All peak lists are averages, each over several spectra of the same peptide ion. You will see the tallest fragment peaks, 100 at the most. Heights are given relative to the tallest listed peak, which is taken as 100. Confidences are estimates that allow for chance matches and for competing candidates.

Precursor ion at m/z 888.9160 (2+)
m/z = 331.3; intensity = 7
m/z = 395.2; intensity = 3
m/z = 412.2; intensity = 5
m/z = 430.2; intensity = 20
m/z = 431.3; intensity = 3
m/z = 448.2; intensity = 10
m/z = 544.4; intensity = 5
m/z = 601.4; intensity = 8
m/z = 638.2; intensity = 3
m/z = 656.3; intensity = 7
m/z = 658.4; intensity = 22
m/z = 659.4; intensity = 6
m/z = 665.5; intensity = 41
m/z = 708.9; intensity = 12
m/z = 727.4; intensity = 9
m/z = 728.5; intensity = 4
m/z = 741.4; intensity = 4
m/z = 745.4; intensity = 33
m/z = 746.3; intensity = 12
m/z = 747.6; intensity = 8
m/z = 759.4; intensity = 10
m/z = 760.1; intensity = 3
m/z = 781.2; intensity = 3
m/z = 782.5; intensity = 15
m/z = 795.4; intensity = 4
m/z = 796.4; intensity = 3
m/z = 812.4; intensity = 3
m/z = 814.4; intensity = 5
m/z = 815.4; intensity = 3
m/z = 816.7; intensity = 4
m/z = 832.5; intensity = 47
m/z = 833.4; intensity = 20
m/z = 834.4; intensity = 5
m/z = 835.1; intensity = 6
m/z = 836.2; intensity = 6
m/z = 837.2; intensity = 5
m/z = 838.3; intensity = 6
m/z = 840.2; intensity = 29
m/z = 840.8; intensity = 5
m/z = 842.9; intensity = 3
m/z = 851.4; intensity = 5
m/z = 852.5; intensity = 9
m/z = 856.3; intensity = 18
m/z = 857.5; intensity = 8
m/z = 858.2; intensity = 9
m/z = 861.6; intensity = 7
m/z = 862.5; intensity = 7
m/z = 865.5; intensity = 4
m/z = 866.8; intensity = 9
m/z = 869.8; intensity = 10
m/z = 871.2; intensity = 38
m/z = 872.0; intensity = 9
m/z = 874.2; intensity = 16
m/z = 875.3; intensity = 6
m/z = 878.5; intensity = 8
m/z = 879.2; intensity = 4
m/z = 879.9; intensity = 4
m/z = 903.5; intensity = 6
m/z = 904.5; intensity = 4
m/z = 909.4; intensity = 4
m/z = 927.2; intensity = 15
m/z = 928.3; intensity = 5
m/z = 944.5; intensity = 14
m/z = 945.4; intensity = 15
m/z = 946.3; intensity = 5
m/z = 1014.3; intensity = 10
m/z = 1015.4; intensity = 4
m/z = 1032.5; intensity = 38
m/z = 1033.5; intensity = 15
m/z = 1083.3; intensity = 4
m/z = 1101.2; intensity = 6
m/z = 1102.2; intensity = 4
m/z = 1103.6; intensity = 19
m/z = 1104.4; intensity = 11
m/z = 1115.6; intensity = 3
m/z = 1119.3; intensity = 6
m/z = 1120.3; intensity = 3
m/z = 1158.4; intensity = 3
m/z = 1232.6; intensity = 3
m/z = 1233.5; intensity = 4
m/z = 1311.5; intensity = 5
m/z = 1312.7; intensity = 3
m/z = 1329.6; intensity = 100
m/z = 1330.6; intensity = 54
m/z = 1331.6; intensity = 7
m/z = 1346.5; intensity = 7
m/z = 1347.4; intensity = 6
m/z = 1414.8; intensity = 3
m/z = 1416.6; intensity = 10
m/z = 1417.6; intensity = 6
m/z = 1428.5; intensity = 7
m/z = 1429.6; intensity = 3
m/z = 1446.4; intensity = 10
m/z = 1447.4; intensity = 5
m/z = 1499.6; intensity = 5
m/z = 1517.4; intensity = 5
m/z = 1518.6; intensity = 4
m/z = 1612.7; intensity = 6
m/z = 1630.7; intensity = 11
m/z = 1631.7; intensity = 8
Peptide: GSDTSPEAEASSGGGGVALK, probability 99%
Modifications: none
Chemical formula: C71H117N21O32
Monoisotopic mass: 1775.8174 Da
Matched intensity: 64%
Bond coverage: 14 of 19
From protein: Large neutral amino acids transporter small subunit 2 (Slc7a8, Q9WVR6)
Position in protein: 19-38
Species: Rattus norvegicus
Assignments:
331.3,y3
412.2,y4-H2O
430.2,b5-H2O or y4
448.2,b5
544.4,y6
601.4,y7
658.4,y8
659.4,y8 isotope
665.5,y15++
708.9,y16++
727.4,y9-H2O or b8-H2O
745.4,y9
746.3,y9 isotope
759.4,y17++
814.4,y10-H2O
832.5,y10
833.4,y10 isotope
856.3,b9-H2O
874.2,b9
875.3,b9 isotope
879.9,precursor-H2O++
903.5,y11
945.4,b10
946.3,b10 isotope
1014.3,b11-H2O
1015.4,b11-H2O isotope
1032.5,y12
1033.5,y12 isotope
1103.6,y13
1104.4,y13 isotope
1119.3,b12
1120.3,b12 isotope
1158.4,b13-H2O
1232.6,y14
1233.5,b14
1329.6,y15
1330.6,y15 isotope
1416.6,y16
1417.6,y16 isotope
1428.5,b17-H2O
1429.6,b17-H2O isotope
1499.6,b18-H2O
1612.7,b19-H2O
1630.7,b19
1631.7,b19 isotope

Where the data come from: The sample originates from Rattus norvegicus. These are CID spectra. MS2 resolution: low (0.5 m/z tolerance).